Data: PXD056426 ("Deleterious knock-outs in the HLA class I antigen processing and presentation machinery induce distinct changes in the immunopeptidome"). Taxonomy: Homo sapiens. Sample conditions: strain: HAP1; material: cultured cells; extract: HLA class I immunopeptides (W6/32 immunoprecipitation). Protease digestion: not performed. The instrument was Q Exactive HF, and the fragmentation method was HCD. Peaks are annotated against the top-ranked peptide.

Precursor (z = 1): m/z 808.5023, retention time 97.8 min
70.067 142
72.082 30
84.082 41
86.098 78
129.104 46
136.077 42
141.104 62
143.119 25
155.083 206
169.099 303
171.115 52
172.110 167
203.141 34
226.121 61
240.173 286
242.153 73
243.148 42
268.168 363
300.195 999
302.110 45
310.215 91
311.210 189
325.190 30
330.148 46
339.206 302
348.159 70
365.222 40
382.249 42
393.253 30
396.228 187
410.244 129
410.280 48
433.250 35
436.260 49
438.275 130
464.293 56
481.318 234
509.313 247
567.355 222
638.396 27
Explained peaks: 203.141 [y2], 300.195 [y3], 567.355 [y6], 638.396 [y7], 171.115 [b2], 242.153 [b3], 339.206 [b4], 396.228 [b5], 509.313 [b6], 143.119 [a2], 311.210 [a4], 481.318 [a6], 141.104 [AP-CO internal], 155.083 [PG internal], 169.099 [AP internal], 226.121 [APG internal], 268.168 [VAP internal], 325.190 [VAPG internal], 365.222 [PGIP internal], 436.260 [PGIPA internal], 70.067 [immonium P], 72.082 [immonium V], 86.098 [immonium L/I]
Top hit: AVAPGIPAL (confidence 0.98)
PTMs: none | Formula: C38H65N9O10 | Error: +11.9 ppm | Cleavages seen: 6 of 8 | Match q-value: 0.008 | From protein: Protein FAM118A (FAM118A, Q9NWS6) | Residues: 41-49 | Protein's organism: Homo sapiens | Measured neutral mass: 807.495 Da | Order not fixed by the main ion series: A1-V2, A8-L9